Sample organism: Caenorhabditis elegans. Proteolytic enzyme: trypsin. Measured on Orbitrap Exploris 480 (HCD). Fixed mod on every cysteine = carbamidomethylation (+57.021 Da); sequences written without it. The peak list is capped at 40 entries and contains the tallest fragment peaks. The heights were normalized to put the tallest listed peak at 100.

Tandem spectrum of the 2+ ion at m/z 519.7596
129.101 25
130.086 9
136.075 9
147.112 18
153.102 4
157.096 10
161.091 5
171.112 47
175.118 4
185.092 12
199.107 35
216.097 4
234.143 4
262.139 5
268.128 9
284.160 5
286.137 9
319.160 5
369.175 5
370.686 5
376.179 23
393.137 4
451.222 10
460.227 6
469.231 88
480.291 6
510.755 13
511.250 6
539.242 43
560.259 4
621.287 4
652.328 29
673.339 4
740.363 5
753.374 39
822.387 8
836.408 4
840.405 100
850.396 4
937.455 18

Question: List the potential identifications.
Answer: TPSTLYGGDK (prob. 99%)

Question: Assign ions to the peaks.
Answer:
147.112,y_1
262.139,y_2
319.160,y_3
376.179,y_4
539.242,y_5
652.328,y_6
753.374,y_7
840.405,y_8
937.455,y_9
469.231,y_9++
199.107,b_2
286.137,b_3
129.101,y_1-H2O
130.086,y_1-NH3
822.387,y_8-H2O
460.227,y_9-H2O++
268.128,b_3-H2O
369.175,b_4-H2O
171.112,a_2
510.755,prec-H2O++
157.096,internal-PS-CO
185.092,internal-PS
393.137,internal-YGGD
136.075,immonium Y

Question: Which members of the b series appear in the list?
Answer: b2 and b3.